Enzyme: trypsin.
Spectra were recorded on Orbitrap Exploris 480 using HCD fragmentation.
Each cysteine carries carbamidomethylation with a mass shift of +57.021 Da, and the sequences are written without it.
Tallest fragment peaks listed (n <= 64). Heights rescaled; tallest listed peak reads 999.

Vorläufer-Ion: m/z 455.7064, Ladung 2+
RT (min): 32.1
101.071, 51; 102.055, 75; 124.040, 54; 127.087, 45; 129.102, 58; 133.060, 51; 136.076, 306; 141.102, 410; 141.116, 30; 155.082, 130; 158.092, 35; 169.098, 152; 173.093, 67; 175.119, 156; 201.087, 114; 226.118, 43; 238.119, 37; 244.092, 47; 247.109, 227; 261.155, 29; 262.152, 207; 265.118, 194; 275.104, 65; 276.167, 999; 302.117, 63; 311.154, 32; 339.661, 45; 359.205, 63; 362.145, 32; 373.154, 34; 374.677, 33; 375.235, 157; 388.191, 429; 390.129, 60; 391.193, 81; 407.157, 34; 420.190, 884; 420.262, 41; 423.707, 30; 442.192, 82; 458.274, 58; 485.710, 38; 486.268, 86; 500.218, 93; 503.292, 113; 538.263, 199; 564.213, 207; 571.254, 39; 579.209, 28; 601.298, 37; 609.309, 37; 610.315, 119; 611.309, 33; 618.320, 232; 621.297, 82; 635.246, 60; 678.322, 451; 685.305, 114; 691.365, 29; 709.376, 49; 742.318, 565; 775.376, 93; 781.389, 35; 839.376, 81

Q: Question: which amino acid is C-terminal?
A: Arginine, i.e. R.

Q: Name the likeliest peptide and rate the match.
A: APGM(ox)FDTR
Est. probability: 99%

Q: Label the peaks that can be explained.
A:
y2 276.17
y7^2 420.19
y6 742.32
y6-64 678.32
y7-64^2 388.19
a2 141.10
int(PGM(ox)FD) 564.21
y4 538.26
y1 175.12
b2 169.10
int(PG) 155.08
y5 685.31
y7-64 775.38
y5-64 621.30
y7 839.38
y3 391.19
int(PGM(ox)) 302.12
b6 635.25
int(PG-28) 127.09
b3 226.12
b6-64 571.25
y1-17 158.09
b4 373.15
parent-64^2 423.71